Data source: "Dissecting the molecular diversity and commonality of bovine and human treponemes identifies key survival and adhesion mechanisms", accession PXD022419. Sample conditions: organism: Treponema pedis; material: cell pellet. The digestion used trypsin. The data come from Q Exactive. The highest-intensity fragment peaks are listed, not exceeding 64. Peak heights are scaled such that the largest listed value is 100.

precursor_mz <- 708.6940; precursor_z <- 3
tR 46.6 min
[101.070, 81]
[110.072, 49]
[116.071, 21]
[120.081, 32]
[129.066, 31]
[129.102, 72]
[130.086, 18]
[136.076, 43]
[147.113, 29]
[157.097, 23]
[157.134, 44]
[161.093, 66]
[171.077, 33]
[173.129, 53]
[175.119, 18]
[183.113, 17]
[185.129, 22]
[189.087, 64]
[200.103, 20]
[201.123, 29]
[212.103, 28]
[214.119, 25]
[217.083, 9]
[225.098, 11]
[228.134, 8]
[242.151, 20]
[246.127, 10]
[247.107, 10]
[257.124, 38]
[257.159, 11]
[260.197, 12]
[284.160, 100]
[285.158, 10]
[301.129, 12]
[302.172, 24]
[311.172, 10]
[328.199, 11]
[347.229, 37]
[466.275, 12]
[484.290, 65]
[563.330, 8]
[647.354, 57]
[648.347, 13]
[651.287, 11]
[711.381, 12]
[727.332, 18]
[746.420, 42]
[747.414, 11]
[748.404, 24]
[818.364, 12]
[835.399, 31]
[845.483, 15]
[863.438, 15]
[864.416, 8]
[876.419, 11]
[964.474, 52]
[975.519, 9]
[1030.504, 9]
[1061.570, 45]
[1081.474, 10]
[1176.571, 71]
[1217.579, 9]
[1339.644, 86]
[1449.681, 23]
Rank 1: TSLAGVGAQYDSEVVYHSLK 99%
Modifications: none; Mass error: +3.1 ppm; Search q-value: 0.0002; Order not fixed by the main ion series: T1-S2, A4-Q9, Y10-D11, S12-E13
Identified fragments:
101.070	imm. Q
110.072	imm. H
129.066	int AG
129.102	y1-H2O
130.086	y1-NH3
136.076	imm. Y
147.113	y1
157.097	int GV
157.134	int LA-CO
161.093	a2
171.077	b2-H2O
173.129	int SL-CO
183.113	int SL-H2O
185.129	int LA
189.087	b2
200.103	int AQ
201.123	int SL
214.119	int GVG
217.083	int SE
225.098	int HS
228.134	int AGV
242.151	int LAG
257.124	int GAQ
260.197	y2
284.160	b3-H2O
285.158	int AGVG
301.129	int YH
302.172	b3
347.229	y3
466.275	y4-H2O
484.290	y4
647.354	y5
746.420	y6
845.483	y7
1061.570	y9
1339.644	y11
1449.681	y12-H2O